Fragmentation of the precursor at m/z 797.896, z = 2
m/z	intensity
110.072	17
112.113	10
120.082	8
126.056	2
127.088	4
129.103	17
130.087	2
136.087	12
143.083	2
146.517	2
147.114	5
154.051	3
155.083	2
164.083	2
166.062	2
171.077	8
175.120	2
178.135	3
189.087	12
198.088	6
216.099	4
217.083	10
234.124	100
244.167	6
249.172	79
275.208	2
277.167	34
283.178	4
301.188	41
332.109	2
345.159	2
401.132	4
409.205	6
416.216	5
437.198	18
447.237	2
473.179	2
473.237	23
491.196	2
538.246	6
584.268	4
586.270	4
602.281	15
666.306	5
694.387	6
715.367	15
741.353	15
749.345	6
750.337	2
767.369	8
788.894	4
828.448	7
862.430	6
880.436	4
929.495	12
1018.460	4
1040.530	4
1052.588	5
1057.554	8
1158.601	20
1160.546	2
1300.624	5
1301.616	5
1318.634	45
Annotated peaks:
mz,ion
147.114,y1
244.167,y2
301.188,y3
416.216,y4
473.237,y5
602.281,y6
715.367,y7
828.448,y8
929.495,y9
1057.554,y10
1158.601,y11
1318.634,y12
277.167,b2
437.198,b3
538.246,b4
666.306,b5
880.436,b7
129.103,y1-H2O
130.087,y1-NH3
283.178,y3-H2O
584.268,y6-H2O
1040.530,y10-NH3
1300.624,y12-H2O
1301.616,y12-NH3
749.345,b6-H2O
862.430,b7-H2O
112.113,a1
249.172,a2
409.205,a3
788.894,precursor-H2O^2
127.088,internal GP-CO
155.083,internal GP
491.196,internal C[Carbamidomethyl]TQT
110.072,immonium H
Peptide matches:
1. [Delta:H(2)C(2)]-IHC[Carbamidomethyl]TQTLLEGDGPK (confidence 75%)
2. something else (confidence 25%)
Measured neutral mass: 1593.777 Da

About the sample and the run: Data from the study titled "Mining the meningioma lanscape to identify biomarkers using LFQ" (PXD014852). The specimen is from Homo sapiens. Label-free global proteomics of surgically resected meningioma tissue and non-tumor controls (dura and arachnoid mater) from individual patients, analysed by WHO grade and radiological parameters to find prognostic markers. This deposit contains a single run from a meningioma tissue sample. Sample details: material: brain tumor tissue; clinical group: meningioma. Digest: trypsin. Spectra were recorded on Q Exactive using HCD fragmentation.